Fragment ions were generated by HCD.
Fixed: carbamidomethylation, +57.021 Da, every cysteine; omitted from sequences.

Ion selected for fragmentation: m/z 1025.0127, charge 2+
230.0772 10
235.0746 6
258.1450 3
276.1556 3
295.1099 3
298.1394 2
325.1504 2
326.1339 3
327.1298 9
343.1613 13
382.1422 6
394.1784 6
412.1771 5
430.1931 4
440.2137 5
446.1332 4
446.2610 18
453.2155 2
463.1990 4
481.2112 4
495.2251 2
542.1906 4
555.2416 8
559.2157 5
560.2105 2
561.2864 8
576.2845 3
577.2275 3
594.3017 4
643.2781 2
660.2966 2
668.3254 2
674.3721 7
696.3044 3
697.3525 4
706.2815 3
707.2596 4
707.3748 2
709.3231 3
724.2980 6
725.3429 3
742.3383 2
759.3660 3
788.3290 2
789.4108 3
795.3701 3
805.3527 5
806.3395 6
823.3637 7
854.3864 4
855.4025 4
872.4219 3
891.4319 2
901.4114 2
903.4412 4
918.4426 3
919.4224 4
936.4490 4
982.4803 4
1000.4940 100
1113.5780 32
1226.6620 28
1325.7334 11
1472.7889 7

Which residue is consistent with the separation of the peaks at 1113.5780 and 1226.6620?
Difference 113.0840, in line with leucine or isoleucine (L/I) (residue mass 113.0841).

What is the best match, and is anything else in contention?
* NDLSM(ox)FVLLPNDIDGLEK (very high)

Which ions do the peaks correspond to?
276.1556 (y2+), 446.2610 (y4+), 561.2864 (y5+), 674.3721 (y6+), 903.4412 (y8+), 1000.4940 (y9+), 1113.5780 (y10+), 1226.6620 (y11+), 1325.7334 (y12+), 1472.7889 (y13+), 230.0772 (b2+), 343.1613 (b3+), 430.1931 (b4+), 577.2275 (b5+), 724.2980 (b6+), 823.3637 (b7+), 936.4490 (b8+), 258.1450 (y2-H2O+), 982.4803 (y9-H2O+), 325.1504 (b3-H2O+), 326.1339 (b3-NH3+), 559.2157 (b5-H2O+), 660.2966 (b6-CH4SO+), 706.2815 (b6-H2O+), 759.3660 (b7-CH4SO+), 805.3527 (b7-H2O+), 806.3395 (b7-NH3+), 918.4426 (b8-H2O+), 919.4224 (b8-NH3+), 696.3044 (a6+), 795.3701 (a7+), 235.0746 (internal-SM(ox)), 295.1099 (internal-M(ox)F), 327.1298 (internal-PND), 382.1422 (internal-SM(ox)F), 394.1784 (internal-M(ox)FV), 440.2137 (internal-LPND), 481.2112 (internal-SM(ox)FV), 495.2251 (internal-LSM(ox)F), 555.2416 (internal-PNDID)

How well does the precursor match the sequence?
By calculation the m/z is 1025.0141, which means an error of -1.3 ppm.